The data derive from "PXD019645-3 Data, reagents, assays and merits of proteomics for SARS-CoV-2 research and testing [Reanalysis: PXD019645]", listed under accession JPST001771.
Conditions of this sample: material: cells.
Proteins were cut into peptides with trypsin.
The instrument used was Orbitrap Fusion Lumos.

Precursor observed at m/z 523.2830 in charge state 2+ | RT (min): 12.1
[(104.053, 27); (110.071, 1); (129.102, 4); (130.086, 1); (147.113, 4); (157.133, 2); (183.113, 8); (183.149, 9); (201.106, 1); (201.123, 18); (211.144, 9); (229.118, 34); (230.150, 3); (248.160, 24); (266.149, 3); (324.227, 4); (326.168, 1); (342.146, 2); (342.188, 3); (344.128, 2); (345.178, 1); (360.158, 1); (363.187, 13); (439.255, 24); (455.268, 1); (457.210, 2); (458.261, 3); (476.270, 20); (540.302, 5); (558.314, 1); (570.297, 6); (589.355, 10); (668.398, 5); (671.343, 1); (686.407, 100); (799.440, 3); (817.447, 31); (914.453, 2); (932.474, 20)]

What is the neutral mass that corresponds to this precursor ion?
Using (m/z − 1.00728) × 2, the mass is 1044.551 Da.

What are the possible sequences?
LDMPILESK
Estimated probability: 0.99

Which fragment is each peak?
y(6)+ 686.41
b(2)+ 229.12
y(7)+ 817.45
Imm-M 104.05
y(8)+ 932.47
y(4)+ 476.27
a(2)+ 201.12
y(3)+ 363.19
y(5)+ 589.36
internal PI-CO 183.15
internal PI 211.14
b(5)+ 570.30
y(6)-H2O+ 668.40
internal PILES 540.30
internal PIL 324.23
y(1)+ 147.11
y(1)-H2O+ 129.10
y(4)-H2O+ 458.26
y(7)-H2O+ 799.44
b(4)+ 457.21
b(3)-H2O+ 342.15
internal DMP 344.13
b(3)+ 360.16
internal MPIL 455.27
y(1)-NH3+ 130.09
y(3)-H2O+ 345.18

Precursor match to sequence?
With a calculated m/z of 523.2835, the error comes to -1.0 ppm.

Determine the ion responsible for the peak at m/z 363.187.
The ion observed at m/z 363.187 is y(3)+. It represents the last 3 residues (ESK), charge 1+.